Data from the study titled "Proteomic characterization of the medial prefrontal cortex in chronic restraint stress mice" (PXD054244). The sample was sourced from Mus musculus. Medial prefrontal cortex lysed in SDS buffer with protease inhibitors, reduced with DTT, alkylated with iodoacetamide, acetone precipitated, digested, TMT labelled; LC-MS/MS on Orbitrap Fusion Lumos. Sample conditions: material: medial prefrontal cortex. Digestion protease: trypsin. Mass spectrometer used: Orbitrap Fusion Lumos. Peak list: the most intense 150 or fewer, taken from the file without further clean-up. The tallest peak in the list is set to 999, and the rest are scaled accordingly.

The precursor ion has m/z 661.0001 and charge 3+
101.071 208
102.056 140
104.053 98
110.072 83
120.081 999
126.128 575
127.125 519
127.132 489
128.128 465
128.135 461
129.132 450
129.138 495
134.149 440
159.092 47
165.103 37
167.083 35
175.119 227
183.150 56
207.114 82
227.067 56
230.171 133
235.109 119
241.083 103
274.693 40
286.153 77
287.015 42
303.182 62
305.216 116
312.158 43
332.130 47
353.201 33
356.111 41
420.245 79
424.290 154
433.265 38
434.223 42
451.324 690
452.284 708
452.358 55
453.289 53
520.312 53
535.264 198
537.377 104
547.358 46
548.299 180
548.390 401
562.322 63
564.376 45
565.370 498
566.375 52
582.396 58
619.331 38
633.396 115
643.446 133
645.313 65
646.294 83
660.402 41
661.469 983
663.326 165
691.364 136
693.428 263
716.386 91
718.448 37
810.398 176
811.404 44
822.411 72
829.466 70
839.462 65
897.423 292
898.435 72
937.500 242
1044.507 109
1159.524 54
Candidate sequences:
1. [+304.2071]-FIQEDFSFQTMQR: 99%
PTMs: a TMTpro tag on the N-terminus
Molecular formula: C83[13C]7H134N20[15N]2O26S
Error: +2.5 ppm
Intensity explained: 68%
Bond coverage: 12 of 12
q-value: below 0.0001
Protein: E3 ubiquitin-protein ligase DZIP3 (Dzip3, Q7TPV2)
Taxon: Mus musculus
Residues the ladder does not order: none
Peak labels:
y1 +R	175.119
y2 +Q	303.182
y3 +M	434.223
y4 +T	535.264
y5 +Q	663.326
y6 +F	810.398
y7 +S	897.423
y9 +DF	1159.524
b1 +[+304.2071]-F	452.284
b2 +I	565.370
b3 +Q	693.428
b5 +ED	937.500
y2-NH3	286.153
y5-H2O	645.313
y5-NH3	646.294
b2-H2O	547.358
a1	424.290
a2	537.377
int. FS-CO	207.114
int. FS	235.109
immonium Q	101.071
immonium E	102.056
immonium M	104.053
immonium F	120.081
tag ion	305.216
reporter ion	126.128
reporter ion	127.125
reporter ion	127.132
reporter ion	128.128
reporter ion	128.135
reporter ion	129.132
reporter ion	129.138
reporter ion	134.149
b1 isotope	453.289
b2 isotope	566.375
y6 isotope	811.404